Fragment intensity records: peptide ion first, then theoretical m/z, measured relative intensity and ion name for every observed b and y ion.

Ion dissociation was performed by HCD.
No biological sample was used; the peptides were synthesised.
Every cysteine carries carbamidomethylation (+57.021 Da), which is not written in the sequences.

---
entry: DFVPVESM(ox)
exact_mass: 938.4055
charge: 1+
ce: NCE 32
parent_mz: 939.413
mz: [166.053, 253.085, 263.103, 362.171, 382.128, 459.224, 481.196, 578.249, 677.317]
abundance: [300, 190, 700, 110, 140, 90, 40, 1000, 40]
assignment: ["y1", "y2", "b2", "b3", "y3", "b4", "y4", "y5", "y6"]

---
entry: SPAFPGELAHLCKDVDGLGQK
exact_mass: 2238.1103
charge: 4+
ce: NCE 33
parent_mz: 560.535
mz: [147.113, 185.092, 256.129, 332.193, 403.198, 445.277, 457.235, 480.261, 502.298, 518.608, 580.630, 612.981, 616.819, 617.325, 662.003, 685.348, 686.314, 716.394, 720.867, 777.409, 799.398, 831.421, 841.930, 870.436, 897.928, 918.967, 959.516, 1119.546, 1232.630]
abundance: [260, 310, 410, 100, 90, 30, 60, 40, 190, 20, 30, 1000, 80, 180, 80, 220, 40, 100, 110, 80, 30, 120, 90, 400, 50, 280, 40, 70, 40]
assignment: ["y1", "b2", "b3", "y3", "b4", "y4", "y12³⁺", "y9²⁺", "y5", "y14³⁺", "y16³⁺", "y17³⁺", "y11²⁺", "y6", "y18³⁺", "y12²⁺", "b7", "y7", "y13²⁺", "y14²⁺", "b8", "y8", "y15²⁺", "b9", "b17²⁺", "y17²⁺", "y9", "y10", "y11"]

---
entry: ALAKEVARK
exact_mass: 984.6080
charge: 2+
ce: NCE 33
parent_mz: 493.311
mz: [147.113, 185.128, 256.166, 365.732, 374.251, 384.261, 401.251, 420.259, 457.793, 473.319, 513.303, 602.362, 683.409, 730.457, 801.494]
abundance: [780, 480, 100, 310, 100, 50, 490, 40, 160, 270, 40, 1000, 70, 440, 740]
assignment: ["y1", "b2", "b3", "y6²⁺", "y3", "b4", "y7²⁺", "b8²⁺", "y8²⁺", "y4", "b5", "y5", "b7", "y6", "y7"]

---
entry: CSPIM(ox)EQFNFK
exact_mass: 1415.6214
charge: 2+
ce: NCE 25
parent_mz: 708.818
mz: [147.113, 248.070, 294.181, 345.123, 408.224, 458.207, 536.760, 555.293, 585.287, 628.803, 683.351, 812.394, 959.429, 1072.513, 1169.566]
abundance: [30, 160, 50, 20, 30, 30, 10, 40, 1000, 60, 30, 70, 160, 40, 360]
assignment: ["y1", "b2", "y2", "b3", "y3", "b4", "y8²⁺", "y4", "y9²⁺", "y10²⁺", "y5", "y6", "y7", "y8", "y9"]

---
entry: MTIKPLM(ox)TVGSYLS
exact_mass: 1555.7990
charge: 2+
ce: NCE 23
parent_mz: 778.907
mz: [219.134, 233.095, 346.180, 382.197, 469.229, 474.274, 516.285, 526.251, 544.796, 571.327, 588.312, 625.319, 662.863, 669.843, 684.411, 713.387, 726.385, 831.447, 873.402, 932.494, 1031.563, 1083.539, 1088.584, 1175.616, 1211.634, 1324.718, 1338.680]
abundance: [571, 107, 107, 179, 54, 214, 196, 214, 322, 18, 447, 71, 89, 714, 54, 36, 1000, 179, 36, 125, 589, 250, 214, 447, 107, 54, 607]
assignment: ["y2", "b2", "b3", "y3", "y4", "b4", "b9²⁺", "y5", "b10²⁺", "b5", "b11²⁺", "y6", "y12²⁺", "b12²⁺", "b6", "y13²⁺", "b13²⁺", "b7", "y8", "b8", "b9", "y10", "b10", "b11", "y11", "y12", "b12"]

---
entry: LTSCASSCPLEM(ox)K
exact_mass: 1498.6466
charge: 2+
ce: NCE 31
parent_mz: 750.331
mz: [147.113, 215.139, 294.148, 423.191, 533.239, 599.749, 633.328, 643.265, 793.358, 880.390, 967.422, 1038.459, 1198.490, 1285.522]
abundance: [180, 430, 360, 70, 70, 100, 970, 120, 280, 420, 1000, 760, 220, 390]
assignment: ["y1", "b2", "y2", "y3", "b5", "y10²⁺", "y5", "y11²⁺", "y6", "y7", "y8", "y9", "y10", "y11"]

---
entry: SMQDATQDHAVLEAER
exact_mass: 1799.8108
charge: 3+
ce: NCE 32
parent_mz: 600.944
mz: [175.119, 219.080, 304.162, 347.138, 375.199, 462.749, 504.241, 520.262, 584.291, 617.325, 634.815, 670.334, 716.394, 727.847, 787.431, 791.876, 857.397, 924.490, 1039.517, 1167.575, 1268.623]
abundance: [320, 307, 40, 67, 293, 213, 320, 147, 120, 573, 413, 547, 533, 1000, 520, 467, 27, 427, 293, 107, 67]
assignment: ["y1", "b2", "y2", "b3", "y3", "y8²⁺", "y4", "y9²⁺", "y10²⁺", "y5", "y11²⁺", "y12²⁺", "y6", "y13²⁺", "y7", "y14²⁺", "y15²⁺", "y8", "y9", "y10", "y11"]